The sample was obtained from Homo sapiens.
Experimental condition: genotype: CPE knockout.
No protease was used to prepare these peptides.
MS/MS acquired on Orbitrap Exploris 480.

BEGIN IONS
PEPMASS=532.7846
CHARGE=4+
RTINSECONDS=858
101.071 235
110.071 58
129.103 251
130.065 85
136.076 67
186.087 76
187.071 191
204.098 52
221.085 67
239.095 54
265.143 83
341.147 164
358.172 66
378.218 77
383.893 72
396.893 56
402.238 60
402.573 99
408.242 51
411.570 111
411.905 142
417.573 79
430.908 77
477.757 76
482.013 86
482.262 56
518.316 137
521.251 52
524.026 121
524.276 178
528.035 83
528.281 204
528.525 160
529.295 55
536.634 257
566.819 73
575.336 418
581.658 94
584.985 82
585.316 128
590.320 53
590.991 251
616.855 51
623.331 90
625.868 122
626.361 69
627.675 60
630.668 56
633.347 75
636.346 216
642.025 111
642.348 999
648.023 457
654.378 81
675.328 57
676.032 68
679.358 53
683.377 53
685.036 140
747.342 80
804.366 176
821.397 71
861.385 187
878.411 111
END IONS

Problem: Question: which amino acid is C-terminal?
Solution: G, glycine.

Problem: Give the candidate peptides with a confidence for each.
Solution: {"KKRPKPGGWNTGGSRYPGQG": "99%"}

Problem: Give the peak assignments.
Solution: 101.07 is imm. Q, 129.10 is b2²⁺, 136.08 is imm. Y, 186.09 is y2-H2O, 187.07 is y2-NH3, 204.10 is y2, 341.15 is y4-NH3, 358.17 is y4, 383.89 is b10³⁺, 417.57 is b11³⁺, 518.32 is b9²⁺, 528.28 is precursor-H2O⁴⁺, 528.53 is precursor-NH3⁴⁺, 536.63 is b15³⁺, 566.82 is b10-NH3²⁺, 575.34 is b10²⁺, 590.99 is b16³⁺, 616.86 is b11-H2O²⁺, 623.33 is b17³⁺, 625.87 is b11²⁺, 642.35 is b18³⁺, 654.38 is b12²⁺, 685.04 is b19³⁺, 747.34 is y7-NH3, 804.37 is y8-NH3, 821.40 is y8, 861.39 is y9-NH3, 878.41 is y9

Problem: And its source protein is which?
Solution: Major prion protein (PRNP, P04156), residues 23 to 42.

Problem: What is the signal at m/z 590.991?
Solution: m/z 590.991 is assigned as b16³⁺, that is, the first 16 residues (KKRPKPGGWNTGGSRY), charge 3+.

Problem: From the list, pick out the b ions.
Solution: b2, b9, b10, b11, b12, b15, b16, b17, b18 and b19.

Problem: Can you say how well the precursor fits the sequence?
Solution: The theoretical value, m/z 532.7844, yields a relative error of +0.3 ppm.